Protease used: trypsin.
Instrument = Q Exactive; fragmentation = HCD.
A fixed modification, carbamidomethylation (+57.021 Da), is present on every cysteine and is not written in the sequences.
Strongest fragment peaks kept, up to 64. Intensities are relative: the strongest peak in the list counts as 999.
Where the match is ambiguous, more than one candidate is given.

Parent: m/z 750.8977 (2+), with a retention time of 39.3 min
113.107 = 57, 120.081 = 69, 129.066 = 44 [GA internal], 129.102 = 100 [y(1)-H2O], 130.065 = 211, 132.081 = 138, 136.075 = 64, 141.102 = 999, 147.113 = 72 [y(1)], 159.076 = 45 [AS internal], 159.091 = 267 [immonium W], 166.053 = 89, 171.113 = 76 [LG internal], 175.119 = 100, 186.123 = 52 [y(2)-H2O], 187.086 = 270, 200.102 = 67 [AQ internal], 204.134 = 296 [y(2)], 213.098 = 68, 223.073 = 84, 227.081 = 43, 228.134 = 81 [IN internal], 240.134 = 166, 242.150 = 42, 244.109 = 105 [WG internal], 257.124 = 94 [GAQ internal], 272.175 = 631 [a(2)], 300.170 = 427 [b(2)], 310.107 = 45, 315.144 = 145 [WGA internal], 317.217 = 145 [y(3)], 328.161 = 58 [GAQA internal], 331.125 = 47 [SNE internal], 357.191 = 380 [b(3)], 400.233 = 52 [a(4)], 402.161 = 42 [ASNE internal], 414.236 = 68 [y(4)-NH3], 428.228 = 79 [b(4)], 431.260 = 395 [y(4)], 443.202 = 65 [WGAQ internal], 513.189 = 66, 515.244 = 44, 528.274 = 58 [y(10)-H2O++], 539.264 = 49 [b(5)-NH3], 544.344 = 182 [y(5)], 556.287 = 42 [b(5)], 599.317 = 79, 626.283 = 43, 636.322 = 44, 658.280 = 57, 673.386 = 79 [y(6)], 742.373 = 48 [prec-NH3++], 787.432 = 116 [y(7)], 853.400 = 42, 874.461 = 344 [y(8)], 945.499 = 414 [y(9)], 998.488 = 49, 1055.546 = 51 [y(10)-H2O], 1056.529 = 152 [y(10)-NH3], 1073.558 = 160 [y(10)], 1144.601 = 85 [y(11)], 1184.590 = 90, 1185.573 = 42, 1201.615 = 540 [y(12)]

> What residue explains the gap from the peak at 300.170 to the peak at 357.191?
They sit 57.021 apart, and that matches glycine (G) (residue mass 57.021).

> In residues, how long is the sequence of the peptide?
The peptide has 14 residues.

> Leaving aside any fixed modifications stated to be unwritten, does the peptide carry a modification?
No, none.

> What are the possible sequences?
{"LWGAQASNEINLGK": "very high, 99%"}

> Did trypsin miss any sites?
Zero missed sites.